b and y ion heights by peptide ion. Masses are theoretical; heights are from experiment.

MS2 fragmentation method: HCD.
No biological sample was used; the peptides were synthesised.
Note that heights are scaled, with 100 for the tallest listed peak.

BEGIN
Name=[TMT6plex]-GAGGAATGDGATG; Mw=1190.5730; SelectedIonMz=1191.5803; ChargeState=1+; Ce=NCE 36
m/z (Th)	Abund	label
358.23	21	b2
415.25	18	b3
472.27	30	b4
543.31	100	b5
614.35	50	b6
715.39	33	b7
772.42	25	b8
887.44	68	b9
944.46	32	b10
END

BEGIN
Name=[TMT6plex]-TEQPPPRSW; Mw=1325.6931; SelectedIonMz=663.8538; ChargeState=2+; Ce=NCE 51
m/z (Th)	Abund	label
205.10	53	y1
292.13	35	y2
331.22	33	b1
460.26	94	b2
545.28	9	y4
588.32	100	b3
642.34	13	y5
739.39	12	y6
867.45	3	y7
END

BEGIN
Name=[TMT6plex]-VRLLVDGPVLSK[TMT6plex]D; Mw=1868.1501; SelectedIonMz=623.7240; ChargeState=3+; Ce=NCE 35
m/z (Th)	Abund	label
243.17	2	b2²⁺
346.21	1	y4²⁺
356.26	2	b4²⁺
405.79	3	b5²⁺
444.27	2	y6²⁺
463.31	100	b6²⁺
491.30	7	y2
491.82	11	b7²⁺
540.34	16	b8²⁺
578.33	31	y3
589.88	20	b9²⁺
646.42	9	b10²⁺
689.93	2	b11²⁺
691.42	25	y4
790.49	6	y5
810.58	1	b5
887.54	3	y6
925.60	6	b6
944.56	26	y7
982.62	5	b7
1059.59	2	y8
1178.75	2	b9
END

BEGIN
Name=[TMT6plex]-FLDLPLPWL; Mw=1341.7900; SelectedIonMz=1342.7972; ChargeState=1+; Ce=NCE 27
m/z (Th)	Abund	label
377.24	5	b1
415.23	19	y3
490.32	8	b2
605.35	65	b3
625.37	9	y5
718.43	68	b4
738.45	5	y6
815.49	21	b5
928.57	100	b6
1025.62	2	b7
1211.70	13	b8
END